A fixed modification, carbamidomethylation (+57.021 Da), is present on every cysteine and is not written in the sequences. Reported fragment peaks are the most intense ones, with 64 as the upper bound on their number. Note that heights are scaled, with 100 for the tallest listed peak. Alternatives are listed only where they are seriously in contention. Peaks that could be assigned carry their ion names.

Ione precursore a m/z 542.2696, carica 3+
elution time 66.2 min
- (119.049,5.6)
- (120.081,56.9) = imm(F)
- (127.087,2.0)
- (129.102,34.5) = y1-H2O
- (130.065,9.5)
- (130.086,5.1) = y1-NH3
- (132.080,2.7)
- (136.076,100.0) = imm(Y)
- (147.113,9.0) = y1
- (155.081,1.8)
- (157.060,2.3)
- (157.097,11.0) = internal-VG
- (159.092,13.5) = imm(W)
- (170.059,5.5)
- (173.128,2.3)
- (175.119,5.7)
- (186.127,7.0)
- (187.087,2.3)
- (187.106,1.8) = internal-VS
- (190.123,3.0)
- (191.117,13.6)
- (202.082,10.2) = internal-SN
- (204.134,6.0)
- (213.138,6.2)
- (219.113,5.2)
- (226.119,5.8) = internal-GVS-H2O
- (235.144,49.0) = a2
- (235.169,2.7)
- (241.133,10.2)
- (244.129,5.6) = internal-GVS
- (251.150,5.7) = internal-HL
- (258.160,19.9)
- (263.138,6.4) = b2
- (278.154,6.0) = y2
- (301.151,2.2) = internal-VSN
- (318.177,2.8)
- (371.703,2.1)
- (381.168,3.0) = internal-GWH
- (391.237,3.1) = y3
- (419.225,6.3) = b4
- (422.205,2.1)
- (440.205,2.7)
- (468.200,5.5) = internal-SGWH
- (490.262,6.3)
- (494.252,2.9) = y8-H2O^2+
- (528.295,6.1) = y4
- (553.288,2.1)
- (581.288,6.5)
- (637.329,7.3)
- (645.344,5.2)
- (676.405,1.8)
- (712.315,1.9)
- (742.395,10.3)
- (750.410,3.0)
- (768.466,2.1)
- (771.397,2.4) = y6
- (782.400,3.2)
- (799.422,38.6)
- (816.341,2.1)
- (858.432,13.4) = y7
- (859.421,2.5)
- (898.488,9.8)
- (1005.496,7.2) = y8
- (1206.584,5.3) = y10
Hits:
  YVGVSNFSGWHLMK (99%)
Elemental formula: C76H109N19O19S
Precursor error: +0.1 ppm
Share of listed intensity explained: 63%
Backbone bonds with an ion: 9 of 13
Neutral mass: 1623.787 Da
Residues the ladder does not order: Y1-V2, G3-V4, S5-N6, G9-W10

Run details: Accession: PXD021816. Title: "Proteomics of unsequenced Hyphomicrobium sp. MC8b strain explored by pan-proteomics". The origin of the sample is Hyphomicrobium sp. MC8b. Digested with trypsin. Instrument = Q Exactive HF.